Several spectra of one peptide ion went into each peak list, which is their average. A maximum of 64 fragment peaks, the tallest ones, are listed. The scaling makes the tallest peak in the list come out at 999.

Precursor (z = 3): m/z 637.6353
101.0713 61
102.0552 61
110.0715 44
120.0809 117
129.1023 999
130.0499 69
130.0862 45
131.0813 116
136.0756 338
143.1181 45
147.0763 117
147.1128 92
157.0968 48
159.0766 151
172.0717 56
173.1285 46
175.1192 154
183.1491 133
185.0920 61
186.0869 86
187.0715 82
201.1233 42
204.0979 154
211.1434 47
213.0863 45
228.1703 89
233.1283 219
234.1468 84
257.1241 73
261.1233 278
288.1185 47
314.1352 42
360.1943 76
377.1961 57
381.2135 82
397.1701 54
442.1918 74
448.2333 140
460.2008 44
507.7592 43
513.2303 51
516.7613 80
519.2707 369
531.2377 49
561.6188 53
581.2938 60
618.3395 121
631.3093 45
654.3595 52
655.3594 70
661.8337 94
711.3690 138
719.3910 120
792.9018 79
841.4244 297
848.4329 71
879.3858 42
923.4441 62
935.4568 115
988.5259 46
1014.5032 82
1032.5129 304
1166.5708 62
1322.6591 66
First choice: SAETAAGQYPSETVAAMAR
Chance of being right: 99%
Alternative assignments: n/a
Explained intensity: 40%
Bonds covered: 13 of 18
Source protein: Pyruvate kinase II (pykA, P21599)
Species: Escherichia coli
Order taken from the database: S1-A2, T4-A5, G7-Y9, M17-A18
Annotation:
175.1192: y1
377.1961: y3
448.2333: y4
519.2707: y5
618.3395: y6
719.3910: y7
360.1943: y7^2+
848.4329: y8
935.4568: y9
1032.5129: y10
516.7613: y10^2+
159.0766: b2
288.1185: b3
460.2008: b5
531.2377: b6
879.3858: b9
1014.5032: y10-H2O
507.7592: y10-H2O^2+
442.1918: b5-H2O
513.2303: b6-H2O
131.0813: a2
257.1241: int AGQ
314.1352: int PSE
101.0713: Q immonium
102.0552: E immonium
136.0756: Y immonium

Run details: In terms of species, the sample is from Escherichia coli. The technique used to fragment the peptides was HCD.